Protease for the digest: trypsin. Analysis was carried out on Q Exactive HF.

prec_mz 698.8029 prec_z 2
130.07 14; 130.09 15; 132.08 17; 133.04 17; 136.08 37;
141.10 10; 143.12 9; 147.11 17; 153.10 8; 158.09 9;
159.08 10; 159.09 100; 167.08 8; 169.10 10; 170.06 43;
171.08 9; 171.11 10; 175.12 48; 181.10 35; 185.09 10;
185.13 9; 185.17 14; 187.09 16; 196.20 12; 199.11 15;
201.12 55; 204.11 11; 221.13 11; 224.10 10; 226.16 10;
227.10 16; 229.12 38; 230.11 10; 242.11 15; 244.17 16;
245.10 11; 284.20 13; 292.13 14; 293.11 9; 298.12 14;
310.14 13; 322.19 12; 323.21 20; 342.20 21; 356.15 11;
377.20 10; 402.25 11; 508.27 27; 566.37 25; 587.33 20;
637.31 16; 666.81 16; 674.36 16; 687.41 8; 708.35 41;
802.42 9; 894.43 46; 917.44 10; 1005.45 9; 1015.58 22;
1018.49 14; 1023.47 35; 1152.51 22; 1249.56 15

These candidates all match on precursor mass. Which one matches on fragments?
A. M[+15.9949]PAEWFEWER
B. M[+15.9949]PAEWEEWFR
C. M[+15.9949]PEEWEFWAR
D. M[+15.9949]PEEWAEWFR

M[+15.9949]PEEWAEWFR, candidate D. Number of matched b and y ions: 4 for A, 7 for B, 7 for C and 10 for D.

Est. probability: 0.99
Assigned peaks: y1 (175.12), y2 (322.19), y3 (508.27), y4 (637.31), y5 (708.35), y6 (894.43), y7 (1023.47), y8 (1152.51), y9 (1249.56), b2 (245.10), y1-NH3 (158.09), y7-H2O (1005.45), b2-CH4SO (181.10), b3-CH4SO (310.14), parent-CH4SO²⁺ (666.81), int PEE (356.15), imm. W (159.09)